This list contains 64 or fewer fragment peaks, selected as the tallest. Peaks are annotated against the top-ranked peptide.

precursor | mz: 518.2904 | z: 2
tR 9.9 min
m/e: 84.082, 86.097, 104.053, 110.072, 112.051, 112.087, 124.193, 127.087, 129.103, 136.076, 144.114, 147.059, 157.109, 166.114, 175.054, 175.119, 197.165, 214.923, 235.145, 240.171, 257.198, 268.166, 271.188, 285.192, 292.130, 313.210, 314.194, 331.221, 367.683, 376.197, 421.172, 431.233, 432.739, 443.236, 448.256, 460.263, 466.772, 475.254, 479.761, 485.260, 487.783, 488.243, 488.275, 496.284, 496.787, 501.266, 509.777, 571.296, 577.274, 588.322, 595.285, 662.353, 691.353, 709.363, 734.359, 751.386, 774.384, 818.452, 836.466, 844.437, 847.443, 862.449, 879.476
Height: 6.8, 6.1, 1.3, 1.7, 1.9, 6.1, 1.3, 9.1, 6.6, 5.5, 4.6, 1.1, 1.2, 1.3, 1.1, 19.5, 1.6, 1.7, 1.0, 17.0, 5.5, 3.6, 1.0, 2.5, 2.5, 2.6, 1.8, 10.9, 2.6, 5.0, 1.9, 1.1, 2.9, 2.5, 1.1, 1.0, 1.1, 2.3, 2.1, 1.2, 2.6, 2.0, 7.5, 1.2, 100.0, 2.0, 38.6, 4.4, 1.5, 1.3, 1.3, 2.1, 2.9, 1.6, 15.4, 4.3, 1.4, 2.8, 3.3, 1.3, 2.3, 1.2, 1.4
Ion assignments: 175.119 y1 | 331.221 y2 | 460.263 y3 | 588.322 y4 | 751.386 y5 | 376.197 y5++ | 432.739 y6++ | 285.192 b2 | 448.256 b3 | 431.233 b6++ | 157.109 y1-H2O | 313.210 y2-H2O | 314.194 y2-NH3 | 443.236 y3-NH3 | 571.296 y4-NH3 | 734.359 y5-NH3 | 367.683 y5-NH3++ | 847.443 y6-NH3 | 268.166 b2-NH3 | 844.437 b6-NH3 | 144.114 a1 | 257.198 a2 | 509.777 precursor-NH3++ | 292.130 int(YQ) | 421.172 int(YQE) | 577.274 int(YQER) | 86.097 imm(L/I) | 112.087 imm(R-NH3) | 136.076 imm(Y)
Putative IDs:
1. K[Carbamyl]IYQERR [more likely than not]
2. [Carbamyl]-KIYQERR [less likely]
From protein: Aminotransferase (dapL, A0A0S4KSR8)
Protein positions: 300-306
Neutral mass: 1034.566 Da

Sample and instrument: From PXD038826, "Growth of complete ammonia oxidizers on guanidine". The specimen is from Candidatus Nitrospira inopinata. The enzyme used for digestion was trypsin. The fragmentation method was HCD, and the measurements were made on Q Exactive HF.